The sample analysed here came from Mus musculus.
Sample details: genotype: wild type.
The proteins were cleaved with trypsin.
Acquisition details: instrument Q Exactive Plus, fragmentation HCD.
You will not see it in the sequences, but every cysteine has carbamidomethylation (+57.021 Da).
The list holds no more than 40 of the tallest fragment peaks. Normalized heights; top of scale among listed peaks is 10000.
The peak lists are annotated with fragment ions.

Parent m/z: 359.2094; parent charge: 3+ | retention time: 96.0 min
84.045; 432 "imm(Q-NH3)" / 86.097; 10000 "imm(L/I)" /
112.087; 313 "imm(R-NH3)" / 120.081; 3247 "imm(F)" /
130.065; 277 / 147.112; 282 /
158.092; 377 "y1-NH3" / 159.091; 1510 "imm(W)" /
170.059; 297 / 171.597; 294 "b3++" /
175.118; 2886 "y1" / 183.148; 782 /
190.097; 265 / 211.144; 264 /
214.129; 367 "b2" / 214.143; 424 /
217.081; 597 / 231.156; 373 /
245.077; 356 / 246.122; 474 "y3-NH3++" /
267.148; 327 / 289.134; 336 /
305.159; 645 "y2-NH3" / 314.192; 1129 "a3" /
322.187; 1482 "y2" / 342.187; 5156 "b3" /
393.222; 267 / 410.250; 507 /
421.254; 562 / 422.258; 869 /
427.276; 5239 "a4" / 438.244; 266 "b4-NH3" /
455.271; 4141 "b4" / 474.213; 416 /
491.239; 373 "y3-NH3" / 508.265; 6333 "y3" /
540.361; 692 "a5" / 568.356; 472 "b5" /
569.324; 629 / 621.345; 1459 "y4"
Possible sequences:
  RGQILWFR (prob. 99%)
Mods: none; Chemical formula: C51H78N16O10; Calculated monoisotopic mass: 1074.6087 Da; Backbone bonds with an ion: 6 of 7; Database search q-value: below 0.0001; Observed mass: 1074.606 Da; Order taken from the database: R1-G2